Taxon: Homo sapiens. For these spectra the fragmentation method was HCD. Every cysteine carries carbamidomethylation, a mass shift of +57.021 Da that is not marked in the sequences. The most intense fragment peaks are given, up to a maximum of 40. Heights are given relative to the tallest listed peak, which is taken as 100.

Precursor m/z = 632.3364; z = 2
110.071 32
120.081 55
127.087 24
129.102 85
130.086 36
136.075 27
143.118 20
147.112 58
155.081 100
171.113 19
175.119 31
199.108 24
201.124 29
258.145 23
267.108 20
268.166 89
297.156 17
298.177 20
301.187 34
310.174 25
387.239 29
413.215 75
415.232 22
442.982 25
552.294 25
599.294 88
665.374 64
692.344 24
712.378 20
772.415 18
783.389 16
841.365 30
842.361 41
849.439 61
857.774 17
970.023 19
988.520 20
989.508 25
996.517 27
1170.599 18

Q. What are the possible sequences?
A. PGLFHLWHEK
Probability: 99%

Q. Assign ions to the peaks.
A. 147.112 [y1 +K] | 413.215 [y3 +HE] | 599.294 [y4 +W] | 712.378 [y5 +L] | 849.439 [y6 +H] | 996.517 [y7 +F] | 155.081 [b2 +PG] | 268.166 [b3 +L] | 415.232 [b4 +F] | 552.294 [b5 +H] | 665.374 [b6 +L] | 988.520 [b8 +WH] | 129.102 [y1-H2O] | 130.086 [y1-NH3] | 258.145 [y2-H2O] | 127.087 [a2] | 387.239 [a4] | 143.118 [int(GL-CO)] | 171.113 [int(GL)] | 267.108 [int(HE)] | 110.071 [H immonium] | 120.081 [F immonium]

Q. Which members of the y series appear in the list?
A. y1, y3, y4, y5, y6 and y7.

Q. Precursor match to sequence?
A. The calculated m/z comes out at 632.3353, for an error of +1.8 ppm.

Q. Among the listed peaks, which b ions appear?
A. b2, b3, b4, b5, b6 and b8.

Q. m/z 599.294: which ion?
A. The m/z 599.294 peak is y4, meaning the last 4 residues (WHEK), charge 1+.